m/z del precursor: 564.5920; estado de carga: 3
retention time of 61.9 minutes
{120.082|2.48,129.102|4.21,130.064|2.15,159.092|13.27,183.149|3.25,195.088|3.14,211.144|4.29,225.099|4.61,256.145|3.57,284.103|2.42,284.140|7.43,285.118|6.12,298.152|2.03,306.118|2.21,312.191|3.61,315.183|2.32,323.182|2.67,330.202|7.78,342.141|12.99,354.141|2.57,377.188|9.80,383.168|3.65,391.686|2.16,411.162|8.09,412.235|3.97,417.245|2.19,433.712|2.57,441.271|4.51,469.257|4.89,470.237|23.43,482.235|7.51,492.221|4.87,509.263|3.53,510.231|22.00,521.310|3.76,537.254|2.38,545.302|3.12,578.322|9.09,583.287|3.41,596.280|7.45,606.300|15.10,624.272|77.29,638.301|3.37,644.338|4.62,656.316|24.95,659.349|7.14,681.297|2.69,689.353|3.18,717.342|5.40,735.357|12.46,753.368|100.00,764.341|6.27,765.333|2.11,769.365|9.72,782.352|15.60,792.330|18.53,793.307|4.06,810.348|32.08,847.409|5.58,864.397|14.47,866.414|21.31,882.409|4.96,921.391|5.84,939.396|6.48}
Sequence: HSEGVNWEPWKGHE
Assignment confidence: 99%
Next best: none in contention
Formula: C76H102N22O23
Mass error: +3.2 ppm
Matched intensity: 71%
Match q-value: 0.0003
Residues whose order the peaks leave open: H1-S2, H13-E14
Assigned peaks:
- 159.092: imm W
- 195.088: internal-GH
- 225.099: b2
- 256.145: internal-PW-CO
- 284.140: internal-PW
- 285.118: y2
- 315.183: internal-WK
- 323.182: internal-KGH
- 342.141: y3
- 354.141: b3
- 377.188: y6 2+
- 383.168: a4
- 411.162: b4
- 412.235: internal-PWK
- 469.257: internal-PWKG
- 470.237: y4
- 482.235: a5
- 492.221: b5-H2O
- 509.263: internal-WKGH
- 510.231: b5
- 596.280: a6
- 624.272: b6
- 638.301: y5-H2O
- 656.316: y5
- 735.357: y6-H2O
- 753.368: y6
- 764.341: b13-NH3 2+
- 810.348: b7
- 864.397: y7-H2O
- 882.409: y7
- 921.391: b8-H2O
- 939.396: b8

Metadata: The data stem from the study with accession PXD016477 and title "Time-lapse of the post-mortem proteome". Species: Mus musculus. Sample conditions: strain: CBB6F1; material: mandible (dentary); genotype: wild type; treatment: post-mortem at 21 °C; time: 24 h post-mortem. Proteins were cut into peptides with trypsin. MS used: Q Exactive.